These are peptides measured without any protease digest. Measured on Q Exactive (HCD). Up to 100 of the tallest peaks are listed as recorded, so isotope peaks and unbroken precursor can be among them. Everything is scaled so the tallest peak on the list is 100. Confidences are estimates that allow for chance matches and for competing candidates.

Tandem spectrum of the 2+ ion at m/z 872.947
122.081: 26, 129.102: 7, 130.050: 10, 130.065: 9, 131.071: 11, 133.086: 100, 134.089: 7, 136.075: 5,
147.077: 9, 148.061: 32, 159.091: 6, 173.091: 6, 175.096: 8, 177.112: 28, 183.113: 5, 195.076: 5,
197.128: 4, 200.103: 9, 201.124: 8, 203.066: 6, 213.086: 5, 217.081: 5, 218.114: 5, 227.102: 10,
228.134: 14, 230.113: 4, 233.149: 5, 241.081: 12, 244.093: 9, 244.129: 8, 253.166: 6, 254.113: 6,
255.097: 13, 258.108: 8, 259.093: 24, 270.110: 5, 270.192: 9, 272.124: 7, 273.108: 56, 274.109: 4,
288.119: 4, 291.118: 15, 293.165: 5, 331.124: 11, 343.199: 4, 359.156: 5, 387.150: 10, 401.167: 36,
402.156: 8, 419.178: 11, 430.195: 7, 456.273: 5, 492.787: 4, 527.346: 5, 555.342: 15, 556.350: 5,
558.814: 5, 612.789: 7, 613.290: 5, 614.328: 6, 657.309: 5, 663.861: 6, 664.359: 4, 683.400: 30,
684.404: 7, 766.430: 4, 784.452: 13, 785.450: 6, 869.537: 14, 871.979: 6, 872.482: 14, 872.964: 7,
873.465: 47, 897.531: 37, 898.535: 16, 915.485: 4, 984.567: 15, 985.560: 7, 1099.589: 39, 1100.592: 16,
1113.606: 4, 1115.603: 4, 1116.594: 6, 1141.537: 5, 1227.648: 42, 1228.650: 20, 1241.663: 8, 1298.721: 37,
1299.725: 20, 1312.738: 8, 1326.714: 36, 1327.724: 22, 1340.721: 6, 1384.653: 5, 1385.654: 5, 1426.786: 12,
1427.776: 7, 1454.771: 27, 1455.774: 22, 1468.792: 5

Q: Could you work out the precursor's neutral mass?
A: First m/z − 1.00728, then × 2: 1743.879 Da.

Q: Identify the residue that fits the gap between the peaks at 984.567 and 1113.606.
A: Here the gap is 129.039, a match for glutamate (E) with its residue mass of 129.043.

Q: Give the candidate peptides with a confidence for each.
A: LRWVQTLSEQVQEE 99%

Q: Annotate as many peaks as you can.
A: 148.061 = y1, 270.192 = b2, 456.273 = b3, 555.342 = b4, 683.400 = b5, 784.452 = b6, 897.531 = b7, 984.567 = b8, 492.787 = b8 2+, 1113.606 = b9, 1241.663 = b10, 1340.721 = b11, 1468.792 = b12, 130.050 = y1-H2O, 259.093 = y2-H2O, 387.150 = y3-H2O, 253.166 = b2-NH3, 766.430 = b6-H2O, 527.346 = a4, 869.537 = a7, 1312.738 = a11, 343.199 = QTL internal, 159.091 = imm W, 556.350 = b4 isotope, 684.404 = b5 isotope, 785.450 = b6 isotope, 898.535 = b7 isotope

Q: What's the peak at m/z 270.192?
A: That peak, m/z 270.192, is b2: the first 2 residues (LR), charge 1+.

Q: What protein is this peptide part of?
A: Apolipoprotein E (APOE, P02649), residues 55 to 68.

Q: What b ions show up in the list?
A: b2, b3, b4, b5, b6, b7, b8, b9, b10, b11 and b12.